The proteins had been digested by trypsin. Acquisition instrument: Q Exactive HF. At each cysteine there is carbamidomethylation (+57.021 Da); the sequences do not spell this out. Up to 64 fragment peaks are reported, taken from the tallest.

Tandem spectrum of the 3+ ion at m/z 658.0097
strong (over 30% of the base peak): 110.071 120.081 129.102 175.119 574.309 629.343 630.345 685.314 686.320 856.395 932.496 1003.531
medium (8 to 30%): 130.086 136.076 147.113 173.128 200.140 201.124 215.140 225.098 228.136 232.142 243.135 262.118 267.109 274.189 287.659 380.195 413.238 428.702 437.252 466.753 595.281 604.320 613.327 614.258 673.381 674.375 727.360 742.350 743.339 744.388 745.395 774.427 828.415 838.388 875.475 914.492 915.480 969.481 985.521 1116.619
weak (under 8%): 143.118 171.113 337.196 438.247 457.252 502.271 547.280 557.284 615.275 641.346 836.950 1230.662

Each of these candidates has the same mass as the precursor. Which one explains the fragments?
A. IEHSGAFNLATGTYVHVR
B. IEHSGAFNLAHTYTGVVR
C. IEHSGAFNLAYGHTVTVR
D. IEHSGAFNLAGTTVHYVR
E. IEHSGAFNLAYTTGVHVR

Choice D (IEHSGAFNLAGTTVHYVR). Ion matches (b and y): 18 for A, 15 for B, 15 for C, 23 for D and 15 for E.

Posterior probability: 0.90
Annotated peaks: {"y(8)": 932.496, "immonium H": 110.071, "b(8)": 856.395, "y(9)": 1003.531, "immonium F": 120.081, "y(4)": 574.309, "y(1)": 175.119, "y(6)": 774.427, "y(5)": 673.381, "immonium Y": 136.076, "y(3)": 437.252, "b(7)": 742.350, "y(7)": 875.475, "b(6)": 595.281, "b(9)": 969.481, "a(2)": 215.140, "y(4)^2": 287.659, "b(3)": 380.195, "b(8)^2": 428.702, "b(2)": 243.135, "int. TV": 201.124, "int. TV-28": 173.128, "int. FN": 262.118, "int. HS": 225.098, "y(10)": 1116.619, "int. NL-28": 200.140, "y(9)-18": 985.521, "b(8)-18": 838.388, "y(2)": 274.189, "int. NL": 228.136, "y(8)-18": 914.492, "y(8)^2": 466.753, "y(14)-18^2": 744.388, "int. EH": 267.109, "y(8)-17": 915.480, "y(9)^2": 502.271, "y(7)^2": 438.247, "y(11)": 1230.662, "y(4)-17": 557.284, "y(5)^2": 337.196}